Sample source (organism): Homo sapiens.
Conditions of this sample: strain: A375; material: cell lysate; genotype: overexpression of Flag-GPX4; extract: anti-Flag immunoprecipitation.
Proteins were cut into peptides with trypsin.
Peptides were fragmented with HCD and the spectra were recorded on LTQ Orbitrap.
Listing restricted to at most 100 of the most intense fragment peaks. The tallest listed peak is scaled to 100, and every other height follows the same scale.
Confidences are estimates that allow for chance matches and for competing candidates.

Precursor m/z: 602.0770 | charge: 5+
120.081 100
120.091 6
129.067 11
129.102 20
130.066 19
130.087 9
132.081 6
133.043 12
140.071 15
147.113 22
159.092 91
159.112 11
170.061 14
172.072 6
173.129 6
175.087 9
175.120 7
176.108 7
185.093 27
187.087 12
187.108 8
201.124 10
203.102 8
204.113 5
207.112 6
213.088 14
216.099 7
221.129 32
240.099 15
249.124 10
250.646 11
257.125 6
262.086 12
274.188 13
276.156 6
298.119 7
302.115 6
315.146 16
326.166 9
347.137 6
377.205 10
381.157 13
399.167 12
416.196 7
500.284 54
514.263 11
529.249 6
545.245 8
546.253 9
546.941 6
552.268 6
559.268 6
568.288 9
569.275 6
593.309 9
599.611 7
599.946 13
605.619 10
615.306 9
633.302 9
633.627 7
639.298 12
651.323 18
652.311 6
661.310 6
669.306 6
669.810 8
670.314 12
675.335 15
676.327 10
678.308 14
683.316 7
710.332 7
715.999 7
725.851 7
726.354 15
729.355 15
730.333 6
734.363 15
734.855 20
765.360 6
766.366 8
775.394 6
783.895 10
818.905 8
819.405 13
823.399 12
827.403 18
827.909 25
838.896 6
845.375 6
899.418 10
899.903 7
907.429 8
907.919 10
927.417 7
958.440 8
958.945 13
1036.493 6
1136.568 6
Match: not identified